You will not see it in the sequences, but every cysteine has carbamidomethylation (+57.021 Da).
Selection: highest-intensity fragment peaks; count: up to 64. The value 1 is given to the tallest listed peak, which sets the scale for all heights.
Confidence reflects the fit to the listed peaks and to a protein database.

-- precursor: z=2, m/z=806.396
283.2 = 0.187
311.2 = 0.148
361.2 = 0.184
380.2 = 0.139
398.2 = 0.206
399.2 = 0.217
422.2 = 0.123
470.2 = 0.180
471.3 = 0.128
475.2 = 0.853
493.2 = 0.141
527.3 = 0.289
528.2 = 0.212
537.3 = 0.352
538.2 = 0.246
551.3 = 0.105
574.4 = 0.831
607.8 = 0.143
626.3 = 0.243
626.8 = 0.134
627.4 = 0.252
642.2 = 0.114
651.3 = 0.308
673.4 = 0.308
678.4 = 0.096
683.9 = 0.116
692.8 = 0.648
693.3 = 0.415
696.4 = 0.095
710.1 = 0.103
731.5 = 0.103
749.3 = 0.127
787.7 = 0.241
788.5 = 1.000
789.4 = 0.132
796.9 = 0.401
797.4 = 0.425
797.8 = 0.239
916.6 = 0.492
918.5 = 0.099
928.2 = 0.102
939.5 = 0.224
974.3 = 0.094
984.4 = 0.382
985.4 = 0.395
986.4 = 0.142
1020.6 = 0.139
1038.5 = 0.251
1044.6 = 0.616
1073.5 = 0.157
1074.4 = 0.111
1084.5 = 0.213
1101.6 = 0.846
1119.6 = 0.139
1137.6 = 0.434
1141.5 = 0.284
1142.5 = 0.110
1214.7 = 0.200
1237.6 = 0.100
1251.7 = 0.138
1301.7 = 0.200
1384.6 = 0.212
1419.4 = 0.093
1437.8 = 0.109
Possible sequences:
* FYSLGQQDVVNWR (prob. 0.99)
Molecular formula: C74H106N20O21; Matched intensity: 56%; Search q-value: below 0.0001; Taxon: Prymnesium parvum; Stretches of unproven order: F1-Y2
Annotated peaks:
283.2 = 0.187 <a2>
311.2 = 0.148 <b2>
361.2 = 0.184 <y2>
380.2 = 0.139 <b3-H2O>
398.2 = 0.206 <b3>
399.2 = 0.217 <?>
422.2 = 0.123 <?>
470.2 = 0.180 <?>
471.3 = 0.128 <?>
475.2 = 0.853 <y3>
493.2 = 0.141 <b4-H2O>
527.3 = 0.289 <?>
528.2 = 0.212 <?>
537.3 = 0.352 <?>
538.2 = 0.246 <?>
551.3 = 0.105 <y9^2 or b5-NH3>
574.4 = 0.831 <y4>
607.8 = 0.143 <?>
626.3 = 0.243 <?>
626.8 = 0.134 <?>
627.4 = 0.252 <?>
642.2 = 0.114 <?>
651.3 = 0.308 <y11^2>
673.4 = 0.308 <y5>
678.4 = 0.096 <b6-H2O>
683.9 = 0.116 <?>
692.8 = 0.648 <?>
693.3 = 0.415 <?>
696.4 = 0.095 <b6>
710.1 = 0.103 <?>
731.5 = 0.103 <?>
749.3 = 0.127 <?>
787.7 = 0.241 <?>
788.5 = 1.000 <y6>
789.4 = 0.132 <y6 iso1>
796.9 = 0.401 <?>
797.4 = 0.425 <parent-H2O^2>
797.8 = 0.239 <?>
916.6 = 0.492 <y7>
918.5 = 0.099 <?>
928.2 = 0.102 <?>
939.5 = 0.224 <b8>
974.3 = 0.094 <?>
984.4 = 0.382 <?>
985.4 = 0.395 <?>
986.4 = 0.142 <?>
1020.6 = 0.139 <b9-H2O>
1038.5 = 0.251 <b9>
1044.6 = 0.616 <y8>
1073.5 = 0.157 <?>
1074.4 = 0.111 <?>
1084.5 = 0.213 <y9-NH3>
1101.6 = 0.846 <y9>
1119.6 = 0.139 <b10-H2O>
1137.6 = 0.434 <b10>
1141.5 = 0.284 <?>
1142.5 = 0.110 <?>
1214.7 = 0.200 <y10>
1237.6 = 0.100 <?>
1251.7 = 0.138 <b11>
1301.7 = 0.200 <y11>
1384.6 = 0.212 <?>
1419.4 = 0.093 <?>
1437.8 = 0.109 <b12>

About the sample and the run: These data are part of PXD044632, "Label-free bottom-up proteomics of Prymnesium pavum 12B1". Biological source: Prymnesium parvum. Sample conditions: strain: 12B1; material: lyophilized cell pellet; extract: tryptic peptides (urea/SDS lysate). Enzyme: trypsin. Acquired on Orbitrap Fusion with CID. The fragment scans are low resolution (about ±0.5 m/z).